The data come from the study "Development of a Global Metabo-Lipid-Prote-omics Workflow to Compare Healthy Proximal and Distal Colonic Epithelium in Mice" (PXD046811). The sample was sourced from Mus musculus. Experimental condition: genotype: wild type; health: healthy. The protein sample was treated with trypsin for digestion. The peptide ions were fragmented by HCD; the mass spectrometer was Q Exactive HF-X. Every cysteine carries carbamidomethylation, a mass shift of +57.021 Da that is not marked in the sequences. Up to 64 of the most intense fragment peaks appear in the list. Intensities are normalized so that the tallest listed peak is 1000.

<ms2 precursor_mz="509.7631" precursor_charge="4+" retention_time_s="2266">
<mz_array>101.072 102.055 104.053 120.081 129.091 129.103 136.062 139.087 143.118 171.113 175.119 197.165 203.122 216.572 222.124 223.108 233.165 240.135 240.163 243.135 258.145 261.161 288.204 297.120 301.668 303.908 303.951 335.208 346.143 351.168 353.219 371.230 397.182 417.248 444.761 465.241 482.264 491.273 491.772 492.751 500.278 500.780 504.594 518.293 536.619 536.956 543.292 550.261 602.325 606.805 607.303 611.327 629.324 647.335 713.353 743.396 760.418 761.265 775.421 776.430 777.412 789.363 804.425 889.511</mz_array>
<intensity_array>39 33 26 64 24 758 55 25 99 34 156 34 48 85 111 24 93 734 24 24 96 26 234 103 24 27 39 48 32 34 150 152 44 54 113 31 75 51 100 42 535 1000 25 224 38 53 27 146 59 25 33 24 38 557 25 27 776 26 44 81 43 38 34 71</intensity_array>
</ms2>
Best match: AVEEPPQKEVPETPDSKR
Match confidence: 0.90
PTMs: none
Chemical formula: C87H142N24O32
Mass error: +0.5 ppm
Cleavages seen: 5 of 17
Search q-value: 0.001
Protein match: 17S U2 SnRNP complex component HTATSF1 (Htatsf1, Q8BGC0)
Protein positions: 97-114
Neutral mass: 2035.023 Da
Order not shown by the fragments: A1-V2, P5-V10, P11-T13, P14-K17
Peak assignments:
| m/z | ion |
|---|---|
| 101.072 | Q immonium |
| 102.055 | E immonium |
| 143.118 | a2 |
| 171.113 | b2 |
| 175.119 | y1 |
| 301.668 | y5^2+ |
| 465.241 | y8^2+ |
| 536.619 | y14^3+ |
| 536.956 | y14^3+ M+1 |
| 602.325 | y5 |
| 804.425 | y14^2+ |